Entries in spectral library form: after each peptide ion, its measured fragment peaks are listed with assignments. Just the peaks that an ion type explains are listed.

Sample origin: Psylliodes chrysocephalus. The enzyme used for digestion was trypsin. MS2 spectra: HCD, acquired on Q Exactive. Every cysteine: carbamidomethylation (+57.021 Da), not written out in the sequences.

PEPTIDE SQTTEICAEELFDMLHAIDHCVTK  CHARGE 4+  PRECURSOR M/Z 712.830
793.876[100] "y13++"
914.941[63] "y15++"
850.418[61] "y14++"
216.098[56] "b2"
979.462[50] "y16++"
1014.981[48] "y17++"
644.318[41] "y5"
1094.997[37] "y18++"
720.343[36] "y12++"
943.464[36] "y8"
1080.524[35] "y9"
547.236[29] "b5"
529.225[27] "b5-H2O"
314.134[22] "int. TTE-H2O"
759.346[20] "y6"
662.829[20] "y11++"
540.767[19] "y9++"
642.309[19] "b6-H2O"
332.145[19] "int. TTE"
660.320[19] "b6"
872.430[18] "y7"
905.936[17] "y15-H2O++"
361.117[16] "int. CAE"
970.454[16] "y16-H2O++"
248.161[15] "y2"
231.097[14] "int. TE"
317.146[14] "b3"
201.087[13] "int. AE"
1151.538[13] "y19++"
507.262[12] "y4"
259.093[12] "int. EE"
490.160[11] "int. CAEE"
232.075[11] "int. CA"
1086.489[10] "y18-NH3++"
203.102[10] "int. TT"
1193.606[10] "y10"
Conf.: 99%